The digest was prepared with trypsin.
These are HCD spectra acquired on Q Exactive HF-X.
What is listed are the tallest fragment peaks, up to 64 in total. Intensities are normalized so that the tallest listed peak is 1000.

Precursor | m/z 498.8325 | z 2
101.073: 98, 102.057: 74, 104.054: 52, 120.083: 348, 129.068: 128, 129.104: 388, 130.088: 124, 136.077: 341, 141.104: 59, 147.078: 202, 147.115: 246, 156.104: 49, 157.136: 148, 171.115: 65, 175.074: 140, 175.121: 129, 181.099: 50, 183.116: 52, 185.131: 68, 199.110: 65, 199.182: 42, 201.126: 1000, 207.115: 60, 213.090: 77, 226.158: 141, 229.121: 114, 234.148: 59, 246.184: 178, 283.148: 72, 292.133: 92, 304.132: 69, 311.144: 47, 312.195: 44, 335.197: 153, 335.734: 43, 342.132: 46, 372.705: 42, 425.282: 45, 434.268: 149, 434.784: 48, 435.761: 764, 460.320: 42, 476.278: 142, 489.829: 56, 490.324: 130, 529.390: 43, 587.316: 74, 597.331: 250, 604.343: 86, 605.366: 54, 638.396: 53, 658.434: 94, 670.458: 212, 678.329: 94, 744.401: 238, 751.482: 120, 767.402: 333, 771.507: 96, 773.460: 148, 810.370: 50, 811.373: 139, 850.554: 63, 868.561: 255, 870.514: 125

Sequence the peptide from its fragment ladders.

With m/z 498.8325 and charge 2+, the precursor has a neutral mass of 995.650 Da.

Here is the y series, read from the C-terminus and starting from water plus a proton (19.018):
y1 147.115: +128.097 = K
y2 246.184: +99.069 = V
y4 460.320: +214.136 = a gap consistent with L/I + T
y6 670.458: +210.138 = a gap consistent with L/I + P
y7 771.507: +101.049 = T
y8 868.561: +97.054 = P
Remainder from the last y ion to MH+: 128.10 = K

Beginning at a proton (1.007), read the b ions from the N-terminus:
b2 226.158: +225.151 = a gap consistent with K + P
b 638.396: +412.238 = a gap that this step does not resolve
b 751.482: +113.086 = L/I
b 850.554: +99.072 = V
Last b -> MH+ - H2O (whole peptide): 128.09 = K

Between the cleavages of b 638.396 and y 460.320, by the precursor mass: 101.05 = T

Result: KPT<gap 210.138>TLVK, incomplete where a mass is shown. Any L could be I.

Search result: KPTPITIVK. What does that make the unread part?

210.138 Da is PI, whose residues add up to 210.137.
Total: 995.638 Da calculated, 995.650 Da from the precursor.

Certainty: 0.99
Assignments: 129.104 y1-H2O, 130.088 y1-NH3, 147.115 y1, 226.158 b2, 246.184 y2, 335.734 y6^2, 434.784 y8^2, 460.320 y4, 489.829 prec-H2O^2, 490.324 prec-NH3^2, 638.396 b6, 670.458 y6, 751.482 b7, 771.507 y7, 850.554 b8, 868.561 y8
Looks chimeric with: GAPDELLKR/2 at m/z 499.79, with 129.068 b2, 175.121 y1, 529.390 y4, 658.434 y5, 773.460 y6, 870.514 y7